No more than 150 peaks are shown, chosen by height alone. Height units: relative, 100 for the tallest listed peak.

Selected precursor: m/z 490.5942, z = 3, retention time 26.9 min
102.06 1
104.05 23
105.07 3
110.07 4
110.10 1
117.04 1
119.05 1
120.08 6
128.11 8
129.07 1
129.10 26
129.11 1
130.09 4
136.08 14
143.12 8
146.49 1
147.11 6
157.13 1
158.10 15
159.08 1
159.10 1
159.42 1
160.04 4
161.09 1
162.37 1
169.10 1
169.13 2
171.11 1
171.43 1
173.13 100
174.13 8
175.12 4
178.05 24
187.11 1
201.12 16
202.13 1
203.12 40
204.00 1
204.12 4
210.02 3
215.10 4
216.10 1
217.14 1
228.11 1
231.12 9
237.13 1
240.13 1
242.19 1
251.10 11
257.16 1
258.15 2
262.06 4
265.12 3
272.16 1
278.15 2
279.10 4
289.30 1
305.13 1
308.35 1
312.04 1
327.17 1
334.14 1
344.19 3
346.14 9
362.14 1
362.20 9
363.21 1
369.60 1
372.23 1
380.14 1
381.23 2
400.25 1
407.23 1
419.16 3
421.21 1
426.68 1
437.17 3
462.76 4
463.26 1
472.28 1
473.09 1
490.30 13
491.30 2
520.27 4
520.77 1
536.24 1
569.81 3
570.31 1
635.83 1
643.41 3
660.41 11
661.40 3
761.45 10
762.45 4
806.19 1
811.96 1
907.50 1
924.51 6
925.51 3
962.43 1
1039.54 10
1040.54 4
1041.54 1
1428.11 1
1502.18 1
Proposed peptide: SIMVDYTGIKSQK
Estimated confidence: confident
Competing matches: n/a
Elemental formula: C64H108N16O21S
Calculated mass: 1468.7596 Da
Share of listed intensity explained: 74%
Backbone bonds with an ion: 8 of 12
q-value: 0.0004
Protein's organism: Salmo salar
Residues whose order the peaks leave open: S1-I2, G8-K10, S11-Q12
Peak labels: 104.05 Imm-M, 129.10 y1-H2O, 130.09 y1-NH3, 136.08 Imm-Y, 143.12 internal GI-CO, 147.11 y1, 159.08 internal TG, 171.11 internal GI, 173.13 a2, 174.13 a2 13C, 187.11 internal VD-CO, 201.12 b2, 202.13 b2 13C, 203.12 internal MV-CO, 204.12 internal MV-CO 13C, 215.10 internal VD, 216.10 internal SQ, 231.12 internal MV, 242.19 internal IK, 251.10 internal DY-CO, 257.16 y2-H2O, 258.15 y2-NH3, 265.12 internal YT, 272.16 internal TGI, 279.10 internal DY, 344.19 y3-H2O, 346.14 internal MVD, 362.14 internal DYT-H2O, 362.20 y3, 363.21 y3 13C, 372.23 y7-H2O(2+), 380.14 internal DYT, 381.23 y7(2+), 400.25 internal TGIK, 437.17 internal DYTG, 462.76 y8(2+), 463.26 y8(2+) 13C, 472.28 y4-H2O, 520.27 y9(2+), 520.77 y9(2+) 13C, 569.81 y10(2+), 570.31 y10(2+) 13C, 660.41 y6, 661.40 y6 13C, 761.45 y7, 762.45 y7 13C, 924.51 y8, 925.51 y8 13C, 1039.54 y9, 1040.54 y9 13C, 1041.54 y9 13C2

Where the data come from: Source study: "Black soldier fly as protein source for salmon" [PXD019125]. The sample comes from Salmo salar. Sample conditions: material: skin mucus; time: 7 weeks of feeding. Digestion protease: trypsin. Acquired on Q Exactive with HCD.